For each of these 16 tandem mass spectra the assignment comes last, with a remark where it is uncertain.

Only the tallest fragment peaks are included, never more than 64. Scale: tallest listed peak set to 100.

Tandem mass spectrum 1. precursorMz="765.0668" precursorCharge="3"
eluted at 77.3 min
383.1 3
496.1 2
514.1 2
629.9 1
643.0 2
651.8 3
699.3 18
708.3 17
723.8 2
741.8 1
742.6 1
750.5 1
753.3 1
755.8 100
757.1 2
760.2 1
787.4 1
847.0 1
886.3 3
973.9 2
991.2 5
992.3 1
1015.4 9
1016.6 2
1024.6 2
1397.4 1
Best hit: (+229.16)-ESDVAFIPTSGLSGENLTAR (0.60)
Peak assignments:
651.8: y13++
708.3: y14++
991.2: b7
496.1: b7++
723.8: b12++
699.3: y14-H2O++
1015.4: b18-H2O++
992.3: b7 iso1

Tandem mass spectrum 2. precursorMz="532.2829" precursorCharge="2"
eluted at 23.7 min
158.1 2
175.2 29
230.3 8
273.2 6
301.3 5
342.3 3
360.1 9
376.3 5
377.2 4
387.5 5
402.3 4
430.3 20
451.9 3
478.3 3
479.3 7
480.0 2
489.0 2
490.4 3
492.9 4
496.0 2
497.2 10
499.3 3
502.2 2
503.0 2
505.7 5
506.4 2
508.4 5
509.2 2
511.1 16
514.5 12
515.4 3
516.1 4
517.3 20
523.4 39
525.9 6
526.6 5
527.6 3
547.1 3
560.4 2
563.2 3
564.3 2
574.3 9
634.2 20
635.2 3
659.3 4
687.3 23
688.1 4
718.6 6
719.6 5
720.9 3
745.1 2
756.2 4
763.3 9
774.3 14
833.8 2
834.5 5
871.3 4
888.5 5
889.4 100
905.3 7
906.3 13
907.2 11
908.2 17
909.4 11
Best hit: (+229.16)-AESGLSDR (0.99)
Modified residues: a TMT 6/10/11-plex tag on the N-terminus
Elemental formula: C40[13C]4H75N12[15N]O17
Order not fixed by the main ion series: none
Peak assignments:
175.2: y1
490.4: y4
547.1: y5
634.2: y6
763.3: y7
301.3: b1
430.3: b2
517.3: b3
574.3: b4
687.3: b5
774.3: b6
889.4: b7
158.1: y1-NH3
360.1: y3-NH3
499.3: b3-H2O
871.3: b7-H2O
402.3: a2
523.4: precursor-H2O++
635.2: y6 iso1
688.1: b5 iso1

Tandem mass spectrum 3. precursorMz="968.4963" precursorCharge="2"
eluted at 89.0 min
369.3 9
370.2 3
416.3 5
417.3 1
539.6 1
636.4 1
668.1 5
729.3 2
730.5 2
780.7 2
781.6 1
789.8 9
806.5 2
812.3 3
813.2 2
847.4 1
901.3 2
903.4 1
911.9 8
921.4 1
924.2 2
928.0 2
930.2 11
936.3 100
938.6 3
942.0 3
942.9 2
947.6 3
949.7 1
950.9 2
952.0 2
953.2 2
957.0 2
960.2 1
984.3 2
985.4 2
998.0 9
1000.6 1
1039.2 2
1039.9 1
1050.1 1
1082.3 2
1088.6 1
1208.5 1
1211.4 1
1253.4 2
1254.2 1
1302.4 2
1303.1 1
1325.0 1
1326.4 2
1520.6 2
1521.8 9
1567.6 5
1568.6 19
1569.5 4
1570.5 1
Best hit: (+229.16)-ADPSELAAPELEDPPR (0.90)
Modified residues: a TMT 6/10/11-plex tag on the N-terminus
Elemental formula: C81[13C]4H135N20[15N]O30
Order not fixed by the main ion series: A1-D2, P3-E5, L6-D13, P14-R16
Peak assignments:
369.3: y3
416.3: b2
729.3: b5
1567.6: b13
370.2: y3 iso1
417.3: b2 iso1

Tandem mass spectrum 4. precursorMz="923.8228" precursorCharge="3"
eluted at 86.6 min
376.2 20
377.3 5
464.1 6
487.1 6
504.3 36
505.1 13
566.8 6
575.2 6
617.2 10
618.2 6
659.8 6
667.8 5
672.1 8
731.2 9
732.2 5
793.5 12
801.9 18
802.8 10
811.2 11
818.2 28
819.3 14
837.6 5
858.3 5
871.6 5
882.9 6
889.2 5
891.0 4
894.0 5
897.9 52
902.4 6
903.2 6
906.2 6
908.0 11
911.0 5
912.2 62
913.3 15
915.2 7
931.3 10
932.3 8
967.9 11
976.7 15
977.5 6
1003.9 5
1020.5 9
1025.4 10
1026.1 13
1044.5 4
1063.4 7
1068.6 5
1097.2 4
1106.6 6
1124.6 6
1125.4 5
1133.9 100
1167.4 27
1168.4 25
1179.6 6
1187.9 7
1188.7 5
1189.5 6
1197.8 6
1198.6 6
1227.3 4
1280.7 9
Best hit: (+229.16)-YAPSYTPSAPMDTNLLSNIQK(+229.16) (0.99)
Modified residues: a TMT 6/10/11-plex tag on the N-terminus and a TMT 6/10/11-plex tag on K21
Elemental formula: C118[13C]8H199N27[15N]2O38S
Order not fixed by the main ion series: Y1-A2, P3-Y5, P7-A9, P10-N14
Peak assignments:
376.2: y1
504.3: y2
617.2: y3
731.2: y4
818.2: y5
931.3: y6
1044.5: y7
801.9: y12++
464.1: b2
811.2: b5
912.2: b6
1167.4: b9
976.7: b16++
1020.5: b17++
1133.9: b19++
487.1: y2-NH3
377.3: y1 iso1
505.1: y2 iso1
732.2: y4 iso1
819.3: y5 iso1
913.3: b6 iso1
1168.4: b9 iso1

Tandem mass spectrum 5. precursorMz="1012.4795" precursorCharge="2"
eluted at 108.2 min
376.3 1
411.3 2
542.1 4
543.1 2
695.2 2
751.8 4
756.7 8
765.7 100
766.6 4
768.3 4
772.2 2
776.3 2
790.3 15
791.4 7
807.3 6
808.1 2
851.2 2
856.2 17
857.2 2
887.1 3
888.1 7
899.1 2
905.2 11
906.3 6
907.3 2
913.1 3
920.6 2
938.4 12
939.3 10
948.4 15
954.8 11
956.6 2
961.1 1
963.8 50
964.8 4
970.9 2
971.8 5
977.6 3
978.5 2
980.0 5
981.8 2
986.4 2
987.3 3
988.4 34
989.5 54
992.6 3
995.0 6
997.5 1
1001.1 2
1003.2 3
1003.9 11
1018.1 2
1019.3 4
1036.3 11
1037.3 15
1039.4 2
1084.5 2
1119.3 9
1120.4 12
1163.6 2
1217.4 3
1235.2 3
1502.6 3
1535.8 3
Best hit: (+42.01)-SALT(+79.97)PPTDMPTPTTDK(+229.16) (0.70); (+42.01)-S(+79.97)ALTPPTDMPTPTTDK(+229.16) (0.10); (+42.01)-SALTPPT(+79.97)DMPTPTTDK(+229.16) (0.05)
Peak assignments for the first candidate:
988.4: y7
1119.3: y8
765.7: y12++
856.2: y13++
948.4: y15++
905.2: b8
1036.3: b9
807.3: b8-H3PO4
887.1: b8-H2O
938.4: b9-H3PO4
1019.3: b9-NH3
790.3: y5 or b7
963.8: precursor-H3PO4++
808.1: b8-H3PO4 iso1
906.3: b8 iso1

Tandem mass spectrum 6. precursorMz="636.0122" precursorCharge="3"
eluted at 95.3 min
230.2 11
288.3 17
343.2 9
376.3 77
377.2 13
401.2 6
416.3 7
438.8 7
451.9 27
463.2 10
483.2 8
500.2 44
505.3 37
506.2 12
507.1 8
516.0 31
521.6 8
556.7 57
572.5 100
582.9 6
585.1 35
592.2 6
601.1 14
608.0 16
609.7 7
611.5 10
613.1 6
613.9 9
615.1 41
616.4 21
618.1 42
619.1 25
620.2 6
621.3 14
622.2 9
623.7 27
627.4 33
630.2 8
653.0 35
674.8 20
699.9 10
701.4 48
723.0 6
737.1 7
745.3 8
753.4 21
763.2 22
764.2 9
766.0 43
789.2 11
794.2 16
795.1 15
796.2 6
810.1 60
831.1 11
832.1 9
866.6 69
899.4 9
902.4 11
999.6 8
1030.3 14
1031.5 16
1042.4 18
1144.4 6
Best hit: (+229.16)-LEEVMAQLEEEK(+229.16) (0.99)
Modified residues: a TMT 6/10/11-plex tag on the N-terminus and a TMT 6/10/11-plex tag on K12
Elemental formula: C77[13C]8H142N16[15N]2O28S
Order not fixed by the main ion series: V4-M5
Peak assignments:
376.3: y1
505.3: y2
763.2: y4
438.8: y5++
343.2: b1
601.1: b3
416.3: b5++
902.4: b6
451.9: b6++
516.0: b7++
572.5: b8++
701.4: b10++
766.0: b11++
616.4: y3-H2O
745.3: y4-H2O
630.2: precursor-H2O+++
377.2: y1 iso1
506.2: y2 iso1
764.2: y4 iso1

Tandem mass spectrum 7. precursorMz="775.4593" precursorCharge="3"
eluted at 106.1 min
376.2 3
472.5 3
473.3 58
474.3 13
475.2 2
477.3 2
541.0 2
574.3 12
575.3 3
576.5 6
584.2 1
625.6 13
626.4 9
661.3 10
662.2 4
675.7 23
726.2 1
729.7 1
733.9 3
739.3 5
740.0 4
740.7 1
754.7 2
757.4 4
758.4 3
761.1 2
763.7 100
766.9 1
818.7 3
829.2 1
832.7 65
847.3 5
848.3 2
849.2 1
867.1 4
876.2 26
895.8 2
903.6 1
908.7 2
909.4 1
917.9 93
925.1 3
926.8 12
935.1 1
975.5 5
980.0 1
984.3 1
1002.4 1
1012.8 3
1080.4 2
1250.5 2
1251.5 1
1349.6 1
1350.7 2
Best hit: (+229.16)-EGLEVPLIAVVQWSTPK(+229.16) (0.99)
Modified residues: a TMT 6/10/11-plex tag on the N-terminus and a TMT 6/10/11-plex tag on K17
Elemental formula: C103[13C]8H180N22[15N]2O29
Order not fixed by the main ion series: E1-V5, P6-A9
Peak assignments:
376.2: y1
473.3: y2
574.3: y3
661.3: y4
847.3: y5
975.5: y6
757.4: b5
576.5: b9++
625.6: b10++
675.7: b11++
832.7: b13++
876.2: b14++
926.8: b15++
867.1: b14-H2O++
917.9: b15-H2O++
474.3: y2 iso1
575.3: y3 iso1
662.2: y4 iso1
758.4: b5 iso1
848.3: y5 iso1

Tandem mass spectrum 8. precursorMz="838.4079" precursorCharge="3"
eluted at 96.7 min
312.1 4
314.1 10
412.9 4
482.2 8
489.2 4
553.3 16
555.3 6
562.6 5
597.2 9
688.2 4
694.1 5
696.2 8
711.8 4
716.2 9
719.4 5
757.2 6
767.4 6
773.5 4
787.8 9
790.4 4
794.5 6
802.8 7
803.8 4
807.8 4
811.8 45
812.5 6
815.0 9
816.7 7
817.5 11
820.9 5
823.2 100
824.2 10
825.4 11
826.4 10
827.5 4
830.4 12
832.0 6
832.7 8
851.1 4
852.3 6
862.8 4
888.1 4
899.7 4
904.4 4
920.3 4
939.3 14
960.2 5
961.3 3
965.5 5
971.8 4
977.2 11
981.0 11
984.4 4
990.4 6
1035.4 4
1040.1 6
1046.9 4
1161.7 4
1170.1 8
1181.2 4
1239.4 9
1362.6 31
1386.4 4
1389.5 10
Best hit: (+229.16)-GYFVQDTSFDFFNYAGLHR (0.99)
Modified residues: a TMT 6/10/11-plex tag on the N-terminus
Elemental formula: C116[13C]4H162N27[15N]O32
Order not fixed by the main ion series: G1-F3, Q5-D6, T7-F9, G16-L17
Peak assignments:
312.1: y2
482.2: y4
553.3: y5
716.2: y6
830.4: y7
977.2: y8
489.2: y8++
562.6: y9++
1239.4: y10
787.8: y13++
597.2: b3
696.2: b4
939.3: b6
1389.5: b10
981.0: b14++
1170.1: b18++
971.8: b14-H2O++

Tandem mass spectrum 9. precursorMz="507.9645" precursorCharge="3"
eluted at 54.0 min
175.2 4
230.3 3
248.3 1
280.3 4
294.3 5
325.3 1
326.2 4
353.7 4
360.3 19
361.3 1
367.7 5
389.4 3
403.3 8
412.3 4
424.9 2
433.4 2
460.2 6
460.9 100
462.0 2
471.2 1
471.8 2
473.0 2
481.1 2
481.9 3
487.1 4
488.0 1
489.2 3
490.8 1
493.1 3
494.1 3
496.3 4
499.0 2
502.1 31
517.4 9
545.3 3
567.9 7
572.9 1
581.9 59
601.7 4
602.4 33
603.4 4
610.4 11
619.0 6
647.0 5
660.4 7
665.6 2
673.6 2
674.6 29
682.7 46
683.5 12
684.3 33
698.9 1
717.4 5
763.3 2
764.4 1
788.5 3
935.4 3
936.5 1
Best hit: (+229.16)-K(+229.16)FADLEGQR (0.99)
Modified residues: a TMT 6/10/11-plex tag on the N-terminus and a TMT 6/10/11-plex tag on K1
Elemental formula: C62[13C]8H114N16[15N]2O19
Order not fixed by the main ion series: F2-A3
Peak assignments:
175.2: y1
360.3: y3
489.2: y4
602.4: y5
717.4: y6
935.4: y8
294.3: b1++
403.3: b3++
460.9: b4++
517.4: b5++
581.9: b6++
610.4: b7++
674.6: b8++
502.1: precursor-H2O+++
361.3: y3 iso1
603.4: y5 iso1
936.5: y8 iso1

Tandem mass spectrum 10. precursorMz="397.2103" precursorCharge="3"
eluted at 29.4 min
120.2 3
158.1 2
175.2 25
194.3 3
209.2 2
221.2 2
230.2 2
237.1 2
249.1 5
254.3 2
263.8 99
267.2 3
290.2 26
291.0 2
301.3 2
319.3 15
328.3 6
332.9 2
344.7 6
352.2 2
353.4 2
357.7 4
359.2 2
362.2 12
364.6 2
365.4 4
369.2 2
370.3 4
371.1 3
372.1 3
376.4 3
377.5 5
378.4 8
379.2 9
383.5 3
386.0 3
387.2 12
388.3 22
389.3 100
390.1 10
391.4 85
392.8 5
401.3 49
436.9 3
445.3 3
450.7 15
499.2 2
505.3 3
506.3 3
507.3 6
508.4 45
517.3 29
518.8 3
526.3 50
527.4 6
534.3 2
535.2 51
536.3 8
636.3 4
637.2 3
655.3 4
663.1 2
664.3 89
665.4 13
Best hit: (+229.16)-ASFEHVDR (0.99)
Modified residues: a TMT 6/10/11-plex tag on the N-terminus
Elemental formula: C49[13C]4H81N14[15N]O16
Order not fixed by the main ion series: none
Peak assignments:
175.2: y1
290.2: y2
389.3: y3
526.3: y4
263.8: y4++
655.3: y5
445.3: y7++
301.3: b1
388.3: b2
535.2: b3
664.3: b4
401.3: b5++
450.7: b6++
508.4: b7++
319.3: y5-H2O++
517.3: b3-H2O
507.3: a3
391.4: precursor-H2O+++
120.2: imm F
390.1: y3 iso1
527.4: y4 iso1
536.3: b3 iso1
665.4: b4 iso1

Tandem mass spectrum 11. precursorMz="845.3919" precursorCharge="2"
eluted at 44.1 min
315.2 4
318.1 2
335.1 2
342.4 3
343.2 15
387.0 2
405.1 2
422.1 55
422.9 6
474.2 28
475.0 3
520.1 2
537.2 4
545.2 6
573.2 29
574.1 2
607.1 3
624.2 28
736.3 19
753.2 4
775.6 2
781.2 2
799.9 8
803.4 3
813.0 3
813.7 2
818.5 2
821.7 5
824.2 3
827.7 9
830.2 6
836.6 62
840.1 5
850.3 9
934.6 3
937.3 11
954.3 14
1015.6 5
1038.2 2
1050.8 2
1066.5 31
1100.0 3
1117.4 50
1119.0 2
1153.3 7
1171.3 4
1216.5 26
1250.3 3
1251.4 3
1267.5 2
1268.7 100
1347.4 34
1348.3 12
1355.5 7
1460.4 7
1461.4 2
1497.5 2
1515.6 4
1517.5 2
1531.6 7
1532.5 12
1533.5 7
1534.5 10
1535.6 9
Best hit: (+229.16)-LMVYNSESDSC(+57.02)R (0.99)
Modified residues: a TMT 6/10/11-plex tag on the N-terminus and carbamidomethylation on C11
Elemental formula: C66[13C]4H113N18[15N]O25S2
Order not fixed by the main ion series: none
Peak assignments:
335.1: y2
422.1: y3
537.2: y4
624.2: y5
753.2: y6
954.3: y8
1117.4: y9
1216.5: y10
1347.4: y11
343.2: b1
474.2: b2
573.2: b3
736.3: b4
850.3: b5
937.3: b6
1066.5: b7
1153.3: b8
1268.7: b9
1355.5: b10
1515.6: b11
318.1: y2-NH3
405.1: y3-NH3
520.1: y4-NH3
607.1: y5-NH3
1251.4: b9-NH3
1497.5: b11-H2O
315.2: a1
545.2: a3
836.6: precursor-H2O++
475.0: b2 iso1
574.1: b3 iso1
1348.3: y11 iso1

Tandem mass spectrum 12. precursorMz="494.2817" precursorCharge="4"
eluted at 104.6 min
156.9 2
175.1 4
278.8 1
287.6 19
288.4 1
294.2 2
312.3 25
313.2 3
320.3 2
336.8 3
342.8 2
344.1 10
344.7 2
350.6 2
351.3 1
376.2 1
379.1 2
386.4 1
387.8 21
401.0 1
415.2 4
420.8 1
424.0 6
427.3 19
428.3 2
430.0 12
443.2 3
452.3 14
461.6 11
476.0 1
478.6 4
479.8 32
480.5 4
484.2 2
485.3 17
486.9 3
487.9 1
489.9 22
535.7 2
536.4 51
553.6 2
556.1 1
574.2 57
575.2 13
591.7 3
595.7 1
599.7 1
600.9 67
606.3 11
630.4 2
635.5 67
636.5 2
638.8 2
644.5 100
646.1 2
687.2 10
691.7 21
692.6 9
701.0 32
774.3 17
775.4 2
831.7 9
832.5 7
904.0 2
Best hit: (+229.16)-K(+229.16)LEEIESLFDHR (0.99)
Modified residues: a TMT 6/10/11-plex tag on the N-terminus and a TMT 6/10/11-plex tag on K1
Elemental formula: C83[13C]8H146N20[15N]2O26
Order not fixed by the main ion series: K1-E3
Peak assignments:
175.1: y1
312.3: y2
427.3: y3
574.2: y4
287.6: y4++
687.2: y5
344.1: y5++
774.3: y6
387.8: y6++
452.3: y7++
415.2: b3++
479.8: b4++
536.4: b5++
644.5: b7++
701.0: b8++
831.7: b10++
443.2: y7-H2O++
635.5: b7-H2O++
600.9: b6++ or b11+++
489.9: precursor-H2O++++
428.3: y3 iso1
575.2: y4 iso1
775.4: y6 iso1

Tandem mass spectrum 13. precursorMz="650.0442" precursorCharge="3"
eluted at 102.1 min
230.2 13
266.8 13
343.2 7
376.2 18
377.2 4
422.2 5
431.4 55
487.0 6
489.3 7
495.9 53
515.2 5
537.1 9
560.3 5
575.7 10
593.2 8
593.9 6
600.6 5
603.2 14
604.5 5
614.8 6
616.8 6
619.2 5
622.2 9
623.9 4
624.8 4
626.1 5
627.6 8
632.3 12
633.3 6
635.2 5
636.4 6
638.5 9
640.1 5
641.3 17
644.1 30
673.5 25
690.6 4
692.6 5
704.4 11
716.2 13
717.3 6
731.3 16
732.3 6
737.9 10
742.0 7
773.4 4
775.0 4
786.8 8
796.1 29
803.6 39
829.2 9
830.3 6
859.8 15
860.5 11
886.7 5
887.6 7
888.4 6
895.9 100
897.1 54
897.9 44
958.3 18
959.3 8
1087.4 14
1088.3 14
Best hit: (+229.16)-LMELLEEISERK(+229.16) (0.99)
Modified residues: a TMT 6/10/11-plex tag on the N-terminus and a TMT 6/10/11-plex tag on K12
Elemental formula: C80[13C]8H152N18[15N]2O26S
Order not fixed by the main ion series: I8-E10
Peak assignments:
376.2: y1
266.8: y2++
431.4: y5++
495.9: y6++
560.3: y7++
616.8: y8++
673.5: y9++
737.9: y10++
803.6: y11++
343.2: b1
603.2: b3
716.2: b4
829.2: b5
958.3: b6
1087.4: b7
786.8: b11++
515.2: y2-NH3
731.3: y4-NH3
635.2: b9-H2O++
377.2: y1 iso1
717.3: b4 iso1
732.3: y4-NH3 iso1
830.3: b5 iso1
959.3: b6 iso1

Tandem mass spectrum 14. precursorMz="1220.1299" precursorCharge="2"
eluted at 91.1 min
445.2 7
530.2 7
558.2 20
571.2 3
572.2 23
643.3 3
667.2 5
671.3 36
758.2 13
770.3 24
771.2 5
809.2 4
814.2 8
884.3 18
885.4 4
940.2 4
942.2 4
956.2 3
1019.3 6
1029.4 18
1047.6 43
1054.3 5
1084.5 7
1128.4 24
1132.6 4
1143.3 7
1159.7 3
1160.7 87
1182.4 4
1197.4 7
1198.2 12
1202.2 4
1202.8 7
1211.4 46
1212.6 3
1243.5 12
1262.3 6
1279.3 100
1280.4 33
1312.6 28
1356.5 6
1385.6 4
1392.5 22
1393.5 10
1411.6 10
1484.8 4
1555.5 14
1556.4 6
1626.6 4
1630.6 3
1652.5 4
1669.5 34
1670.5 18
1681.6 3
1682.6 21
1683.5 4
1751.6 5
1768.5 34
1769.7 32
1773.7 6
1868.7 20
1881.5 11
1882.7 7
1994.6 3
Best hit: (+229.16)-TNLIVNYLPQNMTQEEFR (0.99)
Modified residues: a TMT 6/10/11-plex tag on the N-terminus
Elemental formula: C105[13C]4H172N27[15N]O33S
Order not fixed by the main ion series: T1-N2, T13-R18
Peak assignments:
809.2: y6
940.2: y7
1054.3: y8
1182.4: y9
1279.3: y10
1392.5: y11
1555.5: y12
1669.5: y13
1768.5: y14
1881.5: y15
445.2: b2
558.2: b3
671.3: b4
770.3: b5
884.3: b6
1047.6: b7
1160.7: b8
1385.6: b10
1630.6: b12
1262.3: y10-NH3
1652.5: y13-NH3
1751.6: y14-NH3
1029.4: b7-H2O
1143.3: b8-NH3
530.2: a3
643.3: a4
1019.3: a7
1132.6: a8
771.2: b5 iso1
885.4: b6 iso1
1280.4: y10 iso1
1393.5: y11 iso1
1556.4: y12 iso1
1670.5: y13 iso1
1769.7: y14 iso1
1882.7: y15 iso1

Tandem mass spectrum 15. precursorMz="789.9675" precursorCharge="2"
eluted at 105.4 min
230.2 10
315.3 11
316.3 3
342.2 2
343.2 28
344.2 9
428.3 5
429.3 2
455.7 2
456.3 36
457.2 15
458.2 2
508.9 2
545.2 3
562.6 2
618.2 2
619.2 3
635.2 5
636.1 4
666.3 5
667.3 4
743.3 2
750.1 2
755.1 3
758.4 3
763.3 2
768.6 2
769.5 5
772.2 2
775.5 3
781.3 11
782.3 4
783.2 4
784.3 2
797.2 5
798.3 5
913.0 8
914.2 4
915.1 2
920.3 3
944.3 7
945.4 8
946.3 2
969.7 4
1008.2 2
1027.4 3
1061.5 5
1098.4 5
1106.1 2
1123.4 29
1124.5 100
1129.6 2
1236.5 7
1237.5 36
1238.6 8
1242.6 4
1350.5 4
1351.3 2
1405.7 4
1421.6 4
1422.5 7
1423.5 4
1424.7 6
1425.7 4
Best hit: (+229.16)-ILPIMFPSLYR (0.95)
Modified residues: a TMT 6/10/11-plex tag on the N-terminus
Elemental formula: C74[13C]4H124N15[15N]O16S
Order not fixed by the main ion series: P3-I4, P7-R11
Peak assignments:
635.2: y5
1123.4: y9
1236.5: y10
343.2: b1
456.3: b2
666.3: b4
797.2: b5
944.3: b6
618.2: y5-NH3
315.3: a1
428.3: a2

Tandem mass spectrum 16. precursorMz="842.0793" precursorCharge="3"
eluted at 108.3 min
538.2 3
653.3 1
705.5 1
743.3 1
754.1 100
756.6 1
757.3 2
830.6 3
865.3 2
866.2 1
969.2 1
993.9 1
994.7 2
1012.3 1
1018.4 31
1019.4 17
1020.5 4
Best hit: (+229.16)-GMVLLC(+57.02)DPPYHFPDDLSYR (0.90)
Modified residues: a TMT 6/10/11-plex tag on the N-terminus and carbamidomethylation on C6
Elemental formula: C112[13C]4H171N26[15N]O32S2
Order not fixed by the main ion series: G1-L5, C6-D7, P8-F12, P13-D15, L16-R19
Peak assignments:
538.2: y4
865.3: y7
754.1: y12++
743.3: b5
1018.4: b7
830.6: b12++
866.2: y7 iso1
1019.4: b7 iso1

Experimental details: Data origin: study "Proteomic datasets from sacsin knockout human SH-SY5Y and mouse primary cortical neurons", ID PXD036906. Organism of origin: Mus musculus. The study asks how loss of sacsin, the protein mutated in the inherited cerebellar ataxia ARSACS, causes cellular deficits. Sacsin knockout and wild type human SH-SY5Y cells and mouse primary cortical neurons were profiled by proteome, phosphoproteome, kinome and surfaceome analyses. The single run here is a TMT-multiplexed primary neuron proteome search result that combines both genotypes. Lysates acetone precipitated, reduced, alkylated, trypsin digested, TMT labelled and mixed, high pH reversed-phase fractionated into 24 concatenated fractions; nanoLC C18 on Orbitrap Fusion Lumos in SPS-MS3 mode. Digestion protease: trypsin. The fragments were produced by CID. The fragment scans are low resolution (about ±0.5 m/z).